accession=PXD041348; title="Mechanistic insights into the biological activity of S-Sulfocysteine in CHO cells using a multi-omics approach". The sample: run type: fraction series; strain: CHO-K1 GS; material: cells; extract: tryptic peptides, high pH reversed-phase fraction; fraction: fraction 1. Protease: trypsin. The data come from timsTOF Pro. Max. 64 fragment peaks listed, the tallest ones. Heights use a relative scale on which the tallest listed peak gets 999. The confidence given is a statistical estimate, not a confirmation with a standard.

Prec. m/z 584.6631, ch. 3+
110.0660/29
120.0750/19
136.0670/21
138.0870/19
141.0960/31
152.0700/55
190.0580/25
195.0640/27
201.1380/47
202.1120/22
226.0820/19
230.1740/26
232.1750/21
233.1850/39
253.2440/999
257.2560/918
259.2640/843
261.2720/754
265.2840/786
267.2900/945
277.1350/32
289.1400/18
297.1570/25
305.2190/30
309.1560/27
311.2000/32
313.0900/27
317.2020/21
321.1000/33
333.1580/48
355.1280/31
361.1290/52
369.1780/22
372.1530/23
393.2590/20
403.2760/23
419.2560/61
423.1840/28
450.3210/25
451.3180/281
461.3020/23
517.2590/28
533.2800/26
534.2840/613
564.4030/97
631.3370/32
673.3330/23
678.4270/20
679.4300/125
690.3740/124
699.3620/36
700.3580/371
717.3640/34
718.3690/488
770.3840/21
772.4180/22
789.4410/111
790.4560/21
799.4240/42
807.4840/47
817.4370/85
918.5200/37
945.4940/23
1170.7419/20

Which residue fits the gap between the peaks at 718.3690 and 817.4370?
The interval measures 99.0680 and matches valine (V), residue mass 99.0684.

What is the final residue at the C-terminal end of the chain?
Lysine (K)

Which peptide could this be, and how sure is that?
[+304.2071]-NDPSVQQDIK[+304.2071]
Match confidence: high, 99%

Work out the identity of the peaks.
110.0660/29 [?]
120.0750/19 [?]
136.0670/21 [?]
138.0870/19 [?]
141.0960/31 [?]
152.0700/55 [?]
190.0580/25 [?]
195.0640/27 [?]
201.1380/47 [?]
202.1120/22 [?]
226.0820/19 [?]
230.1740/26 [?]
232.1750/21 [?]
233.1850/39 [?]
253.2440/999 [?]
257.2560/918 [?]
259.2640/843 [?]
261.2720/754 [?]
265.2840/786 [?]
267.2900/945 [?]
277.1350/32 [?]
289.1400/18 [?]
297.1570/25 [?]
305.2190/30 [?]
309.1560/27 [?]
311.2000/32 [?]
313.0900/27 [?]
317.2020/21 [?]
321.1000/33 [?]
333.1580/48 [?]
355.1280/31 [?]
361.1290/52 [?]
369.1780/22 [?]
372.1530/23 [int(QQD)]
393.2590/20 [?]
403.2760/23 [?]
419.2560/61 [b1]
423.1840/28 [?]
450.3210/25 [?]
451.3180/281 [y1]
461.3020/23 [?]
517.2590/28 [b2-NH3]
533.2800/26 [?]
534.2840/613 [b2]
564.4030/97 [y2]
631.3370/32 [b3]
673.3330/23 [?]
678.4270/20 [?]
679.4300/125 [y3]
690.3740/124 [a4]
699.3620/36 [?]
700.3580/371 [b4-H2O]
717.3640/34 [?]
718.3690/488 [b4]
770.3840/21 [?]
772.4180/22 [?]
789.4410/111 [a5]
790.4560/21 [y4-NH3]
799.4240/42 [b5-H2O]
807.4840/47 [y4]
817.4370/85 [b5]
918.5200/37 [y5-NH3]
945.4940/23 [b6]
1170.7419/20 [?]

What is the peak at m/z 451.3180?
m/z 451.3180 is y1: the last residue (K), charge 1+.

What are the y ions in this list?
y1, y2, y3 and y4.

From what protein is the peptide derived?
Endoplasmic reticulum chaperone BiP (HSPA5, G3I8R9), residues 104 to 113; number of other genes with the same peptide: 2.